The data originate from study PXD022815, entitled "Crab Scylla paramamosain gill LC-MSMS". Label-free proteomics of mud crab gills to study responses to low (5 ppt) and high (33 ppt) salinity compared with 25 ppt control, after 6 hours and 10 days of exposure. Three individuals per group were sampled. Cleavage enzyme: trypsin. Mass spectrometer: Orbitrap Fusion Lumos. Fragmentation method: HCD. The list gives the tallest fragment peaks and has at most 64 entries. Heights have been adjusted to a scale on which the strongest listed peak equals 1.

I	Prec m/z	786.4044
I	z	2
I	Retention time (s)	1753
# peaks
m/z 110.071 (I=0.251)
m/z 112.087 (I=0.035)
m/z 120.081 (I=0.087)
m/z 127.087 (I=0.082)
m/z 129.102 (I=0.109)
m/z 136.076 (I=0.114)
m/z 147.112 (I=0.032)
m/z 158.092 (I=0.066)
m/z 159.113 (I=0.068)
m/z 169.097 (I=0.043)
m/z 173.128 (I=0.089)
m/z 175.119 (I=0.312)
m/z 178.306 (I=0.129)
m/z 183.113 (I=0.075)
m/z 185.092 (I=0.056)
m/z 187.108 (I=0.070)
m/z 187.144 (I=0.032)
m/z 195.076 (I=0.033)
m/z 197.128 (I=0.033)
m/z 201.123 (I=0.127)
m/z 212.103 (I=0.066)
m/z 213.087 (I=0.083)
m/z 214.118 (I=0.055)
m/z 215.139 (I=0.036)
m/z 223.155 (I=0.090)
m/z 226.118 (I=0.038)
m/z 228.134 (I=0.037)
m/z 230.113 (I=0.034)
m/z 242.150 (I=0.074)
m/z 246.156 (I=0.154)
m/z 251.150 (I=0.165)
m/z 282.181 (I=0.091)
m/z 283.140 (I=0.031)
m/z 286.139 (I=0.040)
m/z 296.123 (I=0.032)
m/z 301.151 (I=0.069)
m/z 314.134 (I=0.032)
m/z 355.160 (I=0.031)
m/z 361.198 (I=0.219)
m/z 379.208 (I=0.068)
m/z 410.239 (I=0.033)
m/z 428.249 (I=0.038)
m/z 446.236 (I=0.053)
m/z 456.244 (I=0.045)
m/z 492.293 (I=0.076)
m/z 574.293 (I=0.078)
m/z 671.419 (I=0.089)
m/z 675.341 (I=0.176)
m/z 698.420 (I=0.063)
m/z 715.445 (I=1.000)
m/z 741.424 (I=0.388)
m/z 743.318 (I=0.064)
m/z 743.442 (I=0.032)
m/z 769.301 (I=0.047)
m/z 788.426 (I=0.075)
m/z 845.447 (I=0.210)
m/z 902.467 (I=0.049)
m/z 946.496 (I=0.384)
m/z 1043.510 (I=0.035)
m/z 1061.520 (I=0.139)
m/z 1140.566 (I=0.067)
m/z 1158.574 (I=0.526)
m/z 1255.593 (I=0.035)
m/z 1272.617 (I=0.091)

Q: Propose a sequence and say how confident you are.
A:
1) LSVNPDTGLTQAEAR (confident)

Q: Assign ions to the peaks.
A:
- imm R-NH3, 112.09
- y1-NH3, 158.09
- a2, 173.13
- y1, 175.12
- b2-H2O, 183.11
- b2, 201.12
- y2, 246.16
- b3-H2O, 282.18
- internal SVN-H2O, 283.14
- internal PDT-H2O, 296.12
- internal SVN, 301.15
- internal PDT, 314.13
- y4, 446.24
- y5, 574.29
- y6, 675.34
- y7, 788.43
- y8, 845.45
- y9, 946.50
- y10-H2O, 1043.51
- y10, 1061.52
- y11-H2O, 1140.57
- y11, 1158.57
- y12-NH3, 1255.59
- y12, 1272.62